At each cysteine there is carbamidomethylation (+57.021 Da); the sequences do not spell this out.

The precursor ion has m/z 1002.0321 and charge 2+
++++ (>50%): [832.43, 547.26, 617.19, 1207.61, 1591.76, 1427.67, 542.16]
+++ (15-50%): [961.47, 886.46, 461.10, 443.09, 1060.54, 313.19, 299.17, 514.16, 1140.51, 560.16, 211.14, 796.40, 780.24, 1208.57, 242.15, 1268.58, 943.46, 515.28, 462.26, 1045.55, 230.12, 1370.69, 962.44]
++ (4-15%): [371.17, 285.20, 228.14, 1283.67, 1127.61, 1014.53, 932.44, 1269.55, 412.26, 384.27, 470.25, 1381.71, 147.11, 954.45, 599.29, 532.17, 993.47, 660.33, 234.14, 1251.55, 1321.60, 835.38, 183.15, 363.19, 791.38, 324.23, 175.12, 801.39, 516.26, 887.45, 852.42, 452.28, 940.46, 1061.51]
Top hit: AIGAVPLIQGEYMIPCE(me)K, probability 85%
Mods: methylation on E17; Molecular formula: C90H147N21O26S2; Error: +11.4 ppm; Cleavages seen: 10 of 17; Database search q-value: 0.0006; Protein: Cathepsin D (CTSD, P07339); Location: 314-331; Taxon: Homo sapiens; Precursor neutral mass: 2002.050 Da
Peaks accounted for: 547.26 (y4), 313.19 (b4), 299.17 (int. IQG), 1140.51 (y9), 796.40 (y13++), 242.15 (b3), 1268.58 (y10), 371.17 (int. IPC), 412.26 (b5), 147.11 (y1), 954.45 (y7), 660.33 (y5), 1251.55 (y10-NH3), 791.38 (y6), 324.23 (int. PLI)

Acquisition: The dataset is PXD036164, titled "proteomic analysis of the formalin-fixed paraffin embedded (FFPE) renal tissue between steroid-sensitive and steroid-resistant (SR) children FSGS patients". The sample material stems from Homo sapiens. Sample conditions: material: kidney biopsy, formalin-fixed paraffin-embedded; clinical group: focal segmental glomerulosclerosis (children). Proteolysis was carried out with trypsin. These are HCD spectra acquired on Q Exactive HF.